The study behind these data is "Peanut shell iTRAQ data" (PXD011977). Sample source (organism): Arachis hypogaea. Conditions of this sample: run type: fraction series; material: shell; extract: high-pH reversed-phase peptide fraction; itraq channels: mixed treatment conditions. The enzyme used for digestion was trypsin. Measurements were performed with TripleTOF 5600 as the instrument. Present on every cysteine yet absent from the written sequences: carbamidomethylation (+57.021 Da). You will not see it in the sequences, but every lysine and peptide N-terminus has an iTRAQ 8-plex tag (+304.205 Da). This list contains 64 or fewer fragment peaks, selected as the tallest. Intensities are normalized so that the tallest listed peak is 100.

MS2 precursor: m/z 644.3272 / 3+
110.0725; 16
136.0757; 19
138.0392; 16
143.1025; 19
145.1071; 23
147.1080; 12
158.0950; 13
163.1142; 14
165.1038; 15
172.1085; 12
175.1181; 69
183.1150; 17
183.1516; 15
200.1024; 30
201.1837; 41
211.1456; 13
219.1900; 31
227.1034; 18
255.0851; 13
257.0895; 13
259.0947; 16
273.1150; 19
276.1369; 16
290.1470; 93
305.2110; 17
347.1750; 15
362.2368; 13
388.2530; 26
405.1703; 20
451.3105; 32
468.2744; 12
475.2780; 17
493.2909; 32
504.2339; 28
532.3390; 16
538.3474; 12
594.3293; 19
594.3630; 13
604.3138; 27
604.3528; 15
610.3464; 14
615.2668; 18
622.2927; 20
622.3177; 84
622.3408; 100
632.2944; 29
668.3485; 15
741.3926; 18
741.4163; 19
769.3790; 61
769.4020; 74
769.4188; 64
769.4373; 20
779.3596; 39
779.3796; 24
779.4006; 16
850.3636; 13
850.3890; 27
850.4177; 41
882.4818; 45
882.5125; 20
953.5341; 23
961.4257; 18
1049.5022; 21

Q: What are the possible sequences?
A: TSEFLAQAFQVDDR, probability 99%

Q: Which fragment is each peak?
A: y1-17 = 158.10, internal-AQ-28 = 172.11, y1 = 175.12, internal-AQ = 200.10, y2-17 = 273.12, y2 = 290.15, whole tag = 305.21, y3 = 405.17, b2-18 = 475.28, b2 = 493.29, y4 = 504.23, a3 = 594.33, b3-18 = 604.31, y5-17 = 615.27, b3 = 622.34, y5 = 632.29, b4 = 769.40, y6 = 779.36, y7 = 850.42, b5 = 882.48, b6 = 953.53, y8-17 = 961.43, y9 = 1049.50